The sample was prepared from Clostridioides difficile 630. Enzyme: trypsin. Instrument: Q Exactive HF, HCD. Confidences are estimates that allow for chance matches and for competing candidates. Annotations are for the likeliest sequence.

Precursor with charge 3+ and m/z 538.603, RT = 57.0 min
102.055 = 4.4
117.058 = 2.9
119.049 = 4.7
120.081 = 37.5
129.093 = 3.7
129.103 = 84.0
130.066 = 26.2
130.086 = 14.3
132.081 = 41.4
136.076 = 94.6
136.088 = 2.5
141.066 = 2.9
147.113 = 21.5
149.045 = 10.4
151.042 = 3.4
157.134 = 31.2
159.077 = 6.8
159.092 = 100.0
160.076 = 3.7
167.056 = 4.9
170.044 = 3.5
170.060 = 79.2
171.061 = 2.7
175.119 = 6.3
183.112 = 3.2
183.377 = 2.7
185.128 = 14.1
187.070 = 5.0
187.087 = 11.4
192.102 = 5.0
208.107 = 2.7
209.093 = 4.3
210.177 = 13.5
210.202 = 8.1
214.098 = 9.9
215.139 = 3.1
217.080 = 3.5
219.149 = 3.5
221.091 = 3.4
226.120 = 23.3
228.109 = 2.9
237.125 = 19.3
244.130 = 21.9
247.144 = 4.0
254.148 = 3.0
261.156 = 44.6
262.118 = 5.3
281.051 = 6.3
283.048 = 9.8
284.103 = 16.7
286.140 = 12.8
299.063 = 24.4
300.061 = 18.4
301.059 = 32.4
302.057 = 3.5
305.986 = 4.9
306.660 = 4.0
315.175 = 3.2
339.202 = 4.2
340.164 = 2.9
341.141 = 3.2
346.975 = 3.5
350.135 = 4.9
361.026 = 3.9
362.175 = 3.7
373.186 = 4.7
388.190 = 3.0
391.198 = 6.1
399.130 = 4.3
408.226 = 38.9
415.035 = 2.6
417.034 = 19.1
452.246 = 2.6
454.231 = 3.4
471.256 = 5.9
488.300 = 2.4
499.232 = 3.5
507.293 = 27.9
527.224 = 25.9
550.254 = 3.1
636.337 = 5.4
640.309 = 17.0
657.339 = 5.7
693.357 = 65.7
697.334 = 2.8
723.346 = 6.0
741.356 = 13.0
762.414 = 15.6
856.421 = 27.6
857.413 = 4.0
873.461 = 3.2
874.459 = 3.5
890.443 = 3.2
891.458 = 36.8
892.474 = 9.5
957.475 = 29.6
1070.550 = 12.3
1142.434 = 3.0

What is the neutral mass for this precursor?
1612.787 Da; that is (m/z − 1.00728) times 3.

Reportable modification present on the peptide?
No.

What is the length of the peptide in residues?
Peptide length = 13 residues.

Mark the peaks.
102.055 (E immonium); 120.081 (F immonium); 129.103 (y1-H2O+); 130.086 (y1-NH3+); 136.076 (Y immonium); 147.113 (y1+); 159.077 (int. GE-CO); 159.092 (W immonium); 187.070 (int. GE); 215.139 (int. IT); 219.149 (int. VF-CO); 221.091 (int. YG); 244.130 (y2-NH3+); 247.144 (int. VF); 254.148 (y4++); 261.156 (y2+); 262.118 (int. FN); 284.103 (b2-NH3+); 286.140 (int. GEV); 350.135 (int. YGE); 391.198 (y3-NH3+); 399.130 (b3-NH3+); 408.226 (y3+); 471.256 (int. NDKI); 507.293 (y4+); 527.224 (b4-NH3+); 636.337 (y5+); 640.309 (b5-NH3+); 657.339 (b5+); 693.357 (y6+); 741.356 (b6-NH3+); 856.421 (y7+); 957.475 (y8+); 1070.550 (y9+)

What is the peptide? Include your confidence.
WNDKITYGEVFNK
Confidence in the match: secure, 99%
Alternative assignments: none

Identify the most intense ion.
For m/z 159.092, the assignment is W immonium: the immonium ion of tryptophan.